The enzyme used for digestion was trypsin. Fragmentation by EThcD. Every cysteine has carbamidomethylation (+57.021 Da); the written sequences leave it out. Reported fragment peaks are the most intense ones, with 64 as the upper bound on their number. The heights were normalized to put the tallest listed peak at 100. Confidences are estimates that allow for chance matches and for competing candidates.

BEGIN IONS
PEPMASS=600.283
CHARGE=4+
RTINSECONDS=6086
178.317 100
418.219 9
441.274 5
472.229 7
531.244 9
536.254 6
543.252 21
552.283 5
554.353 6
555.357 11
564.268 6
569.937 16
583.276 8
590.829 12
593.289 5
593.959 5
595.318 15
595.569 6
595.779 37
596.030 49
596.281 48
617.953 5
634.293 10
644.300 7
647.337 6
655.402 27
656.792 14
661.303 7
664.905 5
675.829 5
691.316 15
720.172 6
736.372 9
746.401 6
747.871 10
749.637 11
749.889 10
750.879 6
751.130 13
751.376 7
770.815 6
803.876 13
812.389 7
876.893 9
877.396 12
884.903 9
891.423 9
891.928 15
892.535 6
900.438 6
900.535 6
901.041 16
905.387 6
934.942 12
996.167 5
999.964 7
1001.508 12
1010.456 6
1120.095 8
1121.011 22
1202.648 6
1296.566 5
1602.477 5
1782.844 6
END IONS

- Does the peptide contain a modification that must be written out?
  None to report.

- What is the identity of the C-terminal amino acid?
  Arginine [R].

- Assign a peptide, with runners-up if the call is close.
  NHLQHVLDEYVEETGSEWGR
Confidence: confident, 99%

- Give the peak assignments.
  418.22  y3 +WGR
634.29  y5 +SE
691.32  y6 +G
656.79  y11^2
884.90  y15^2
531.24  z4
905.39  z8
1296.57  z11 +YVE
770.82  z13^2 +DE
876.89  z15^2 +VL
803.88  b13^2
536.25  b13^3
569.94  b14^3 +T
617.95  b16^3 +GS
647.34  c5
746.40  c6 +V
552.28  c9^2 +LDE
747.87  c12^2 +YVE
812.39  c13^2 +E
891.42  c15^2 +TG
934.94  c16^2 +S
1121.01  c19^2 +EWG
595.78  precursor-H2O^4
596.03  precursor-NH3^4
596.28  precursor-NH3^4 isotope
877.40  z15^2 isotope
891.93  c15^2 isotope

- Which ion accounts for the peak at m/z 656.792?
  The ion y11^2 accounts for m/z 656.792: the last 11 residues (YVEETGSEWGR), charge 2+.